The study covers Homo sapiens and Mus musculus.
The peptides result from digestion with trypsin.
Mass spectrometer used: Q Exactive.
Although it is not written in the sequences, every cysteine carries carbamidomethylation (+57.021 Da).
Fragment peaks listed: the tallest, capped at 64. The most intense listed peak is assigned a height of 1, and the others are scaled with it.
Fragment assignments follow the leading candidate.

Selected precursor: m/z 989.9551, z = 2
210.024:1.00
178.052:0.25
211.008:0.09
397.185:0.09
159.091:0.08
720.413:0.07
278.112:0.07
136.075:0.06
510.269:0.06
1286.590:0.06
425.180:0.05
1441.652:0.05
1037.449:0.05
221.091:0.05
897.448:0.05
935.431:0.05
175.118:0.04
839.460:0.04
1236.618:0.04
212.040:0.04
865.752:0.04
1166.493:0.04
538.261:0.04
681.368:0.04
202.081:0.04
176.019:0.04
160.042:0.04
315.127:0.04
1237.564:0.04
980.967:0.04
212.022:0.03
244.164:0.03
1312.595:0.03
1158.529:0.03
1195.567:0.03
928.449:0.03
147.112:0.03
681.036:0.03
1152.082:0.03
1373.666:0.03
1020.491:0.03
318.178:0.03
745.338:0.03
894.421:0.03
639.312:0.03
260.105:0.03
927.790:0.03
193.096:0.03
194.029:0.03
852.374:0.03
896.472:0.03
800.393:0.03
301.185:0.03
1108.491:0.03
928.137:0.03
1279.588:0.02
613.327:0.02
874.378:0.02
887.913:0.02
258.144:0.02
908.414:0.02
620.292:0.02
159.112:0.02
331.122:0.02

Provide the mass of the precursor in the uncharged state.
Applying (m/z − 1.00728) × 2 yields 1977.896 Da.

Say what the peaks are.
m/z 397.185: a4+
m/z 278.112: b3+
m/z 136.075: immonium Y
m/z 510.269: a5+
m/z 1286.590: b11+
m/z 425.180: b4+
m/z 1441.652: y13+
m/z 221.091: b2+
m/z 538.261: b5+
m/z 1312.595: y12+
m/z 1158.529: b10+
m/z 1020.491: y10+
m/z 260.105: b3-H2O+
m/z 193.096: a2+
m/z 852.374: b15++
m/z 874.378: y9-H2O+
m/z 887.913: b16++
m/z 258.144: y3-H2O+

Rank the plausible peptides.
GYGFIEYEKAQSSQDAVS - 99%

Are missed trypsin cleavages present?
n = 1; after K9.

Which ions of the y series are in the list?
y10, y12 and y13.

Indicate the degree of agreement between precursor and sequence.
That is an error of 0.0 ppm, since the calculated m/z is 989.9551.

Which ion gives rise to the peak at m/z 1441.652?
m/z 1441.652 is due to y13+, that is, the last 13 residues (EYEKAQSSQDAVS), charge 1+.